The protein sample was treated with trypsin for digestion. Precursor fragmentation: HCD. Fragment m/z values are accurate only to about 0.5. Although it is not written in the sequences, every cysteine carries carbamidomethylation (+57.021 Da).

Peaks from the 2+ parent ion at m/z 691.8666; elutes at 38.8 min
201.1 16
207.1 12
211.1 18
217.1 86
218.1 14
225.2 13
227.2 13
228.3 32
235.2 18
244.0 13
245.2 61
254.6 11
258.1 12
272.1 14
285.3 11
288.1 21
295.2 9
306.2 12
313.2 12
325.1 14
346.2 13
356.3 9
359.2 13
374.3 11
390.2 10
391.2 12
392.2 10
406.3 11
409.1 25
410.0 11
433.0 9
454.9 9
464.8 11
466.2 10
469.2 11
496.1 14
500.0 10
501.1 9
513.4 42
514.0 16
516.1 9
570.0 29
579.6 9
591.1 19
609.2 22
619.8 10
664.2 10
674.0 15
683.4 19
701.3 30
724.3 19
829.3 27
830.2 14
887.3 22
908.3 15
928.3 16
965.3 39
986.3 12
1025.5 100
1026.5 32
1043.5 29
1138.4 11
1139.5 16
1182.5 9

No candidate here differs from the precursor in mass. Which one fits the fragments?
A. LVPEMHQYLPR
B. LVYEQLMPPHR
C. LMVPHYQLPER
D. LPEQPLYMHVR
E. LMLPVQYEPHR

The answer is E.

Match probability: 99%
Assigned peaks: 217.1 a(2)+; 227.2 b(2)-H2O+; 245.2 b(2)+; 391.2 y(3)-H2O+; 409.1 y(3)+; 464.8 y(7)++; 513.4 y(8)++; 570.0 y(9)++; 701.3 y(5)+; 829.3 y(6)+; 830.2 y(6)+ 13C; 928.3 y(7)+; 1025.5 y(8)+; 1026.5 y(8)+ 13C; 1138.4 y(9)+